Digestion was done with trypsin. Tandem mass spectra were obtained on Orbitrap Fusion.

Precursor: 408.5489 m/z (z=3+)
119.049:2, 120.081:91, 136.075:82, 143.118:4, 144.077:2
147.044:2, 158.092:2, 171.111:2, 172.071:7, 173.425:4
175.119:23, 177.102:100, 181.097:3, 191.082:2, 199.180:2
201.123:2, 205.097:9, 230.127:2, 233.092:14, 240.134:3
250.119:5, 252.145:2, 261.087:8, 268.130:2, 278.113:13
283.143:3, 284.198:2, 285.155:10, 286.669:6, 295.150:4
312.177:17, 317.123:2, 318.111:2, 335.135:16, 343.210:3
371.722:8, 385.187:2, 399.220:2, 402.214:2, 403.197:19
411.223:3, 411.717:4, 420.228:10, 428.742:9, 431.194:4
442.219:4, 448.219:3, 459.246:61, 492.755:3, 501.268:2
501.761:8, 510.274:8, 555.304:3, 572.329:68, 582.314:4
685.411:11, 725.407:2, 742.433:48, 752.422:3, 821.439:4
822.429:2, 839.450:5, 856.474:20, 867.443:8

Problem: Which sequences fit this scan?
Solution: GFYNGLIFHR
Confidence: confident

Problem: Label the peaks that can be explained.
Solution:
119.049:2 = unknown, 120.081:91 = imm. F, 136.075:82 = imm. Y, 143.118:4 = internal GL-CO, 144.077:2 = internal NG-CO
147.044:2 = unknown, 158.092:2 = y1-NH3, 171.111:2 = internal GL, 172.071:7 = internal NG, 173.425:4 = unknown
175.119:23 = y1, 177.102:100 = a2, 181.097:3 = unknown, 191.082:2 = unknown, 199.180:2 = unknown
201.123:2 = unknown, 205.097:9 = b2, 230.127:2 = y3++, 233.092:14 = unknown, 240.134:3 = unknown
250.119:5 = internal YN-CO, 252.145:2 = unknown, 261.087:8 = unknown, 268.130:2 = unknown, 278.113:13 = internal YN
283.143:3 = unknown, 284.198:2 = internal GLI, 285.155:10 = internal NGL, 286.669:6 = y4++, 295.150:4 = y2-NH3
312.177:17 = y2, 317.123:2 = unknown, 318.111:2 = unknown, 335.135:16 = internal YNG, 343.210:3 = y5++
371.722:8 = y6++, 385.187:2 = unknown, 399.220:2 = unknown, 402.214:2 = unknown, 403.197:19 = unknown
411.223:3 = unknown, 411.717:4 = unknown, 420.228:10 = y7-NH3++, 428.742:9 = y7++, 431.194:4 = unknown
442.219:4 = y3-NH3, 448.219:3 = internal YNGL, 459.246:61 = y3, 492.755:3 = unknown, 501.268:2 = unknown
501.761:8 = y8-NH3++, 510.274:8 = y8++, 555.304:3 = y4-NH3, 572.329:68 = y4, 582.314:4 = unknown
685.411:11 = y5, 725.407:2 = y6-NH3, 742.433:48 = y6, 752.422:3 = unknown, 821.439:4 = unknown
822.429:2 = unknown, 839.450:5 = y7-NH3, 856.474:20 = y7, 867.443:8 = unknown

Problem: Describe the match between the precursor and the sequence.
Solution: +0.1 ppm, based on a calculated m/z of 408.5489.